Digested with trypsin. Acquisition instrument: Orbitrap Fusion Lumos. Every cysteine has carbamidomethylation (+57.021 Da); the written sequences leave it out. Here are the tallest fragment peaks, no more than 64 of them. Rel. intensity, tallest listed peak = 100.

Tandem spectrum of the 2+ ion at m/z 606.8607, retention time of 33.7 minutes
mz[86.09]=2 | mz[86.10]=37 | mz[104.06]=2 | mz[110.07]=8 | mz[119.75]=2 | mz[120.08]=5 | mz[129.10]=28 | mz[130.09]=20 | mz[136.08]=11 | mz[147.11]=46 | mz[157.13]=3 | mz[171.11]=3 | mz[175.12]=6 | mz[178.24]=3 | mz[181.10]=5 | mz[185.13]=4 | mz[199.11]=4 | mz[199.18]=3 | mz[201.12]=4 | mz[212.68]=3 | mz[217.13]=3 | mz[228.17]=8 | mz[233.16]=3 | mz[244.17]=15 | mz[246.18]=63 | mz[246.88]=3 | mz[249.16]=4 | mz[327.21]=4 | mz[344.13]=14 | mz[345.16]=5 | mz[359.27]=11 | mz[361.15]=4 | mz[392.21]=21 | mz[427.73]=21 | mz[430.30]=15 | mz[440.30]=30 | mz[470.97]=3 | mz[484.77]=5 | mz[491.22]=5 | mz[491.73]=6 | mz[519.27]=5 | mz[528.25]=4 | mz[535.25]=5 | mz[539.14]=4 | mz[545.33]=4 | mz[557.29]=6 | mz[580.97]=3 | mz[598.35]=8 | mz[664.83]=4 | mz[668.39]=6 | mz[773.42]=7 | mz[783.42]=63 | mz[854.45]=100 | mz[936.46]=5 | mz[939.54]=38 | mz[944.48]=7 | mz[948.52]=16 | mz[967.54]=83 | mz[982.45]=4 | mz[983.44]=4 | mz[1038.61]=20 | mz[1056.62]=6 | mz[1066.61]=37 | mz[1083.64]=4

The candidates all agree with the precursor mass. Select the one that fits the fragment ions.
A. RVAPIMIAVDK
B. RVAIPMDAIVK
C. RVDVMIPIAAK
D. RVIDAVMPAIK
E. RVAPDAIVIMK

Select B (RVAIPMDAIVK).

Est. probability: 0.99
Fragment assignments: {"147.11": "y1+", "246.18": "y2+", "359.27": "y3+", "430.30": "y4+", "545.33": "y5+", "773.42": "y7+", "1056.62": "y10+", "327.21": "b3+", "440.30": "b4+", "668.39": "b6+", "783.42": "b7+", "392.21": "b7++", "854.45": "b8+", "427.73": "b8++", "967.54": "b9+", "1066.61": "b10+", "129.10": "y1-H2O+", "130.09": "y1-NH3+", "228.17": "y2-H2O+", "939.54": "a9+", "1038.61": "a10+", "598.35": "precursor-NH3++", "157.13": "internal AI-CO", "171.11": "internal VA", "185.13": "internal AI", "344.13": "internal PMD", "528.25": "internal PMDAI", "86.10": "immonium L/I"}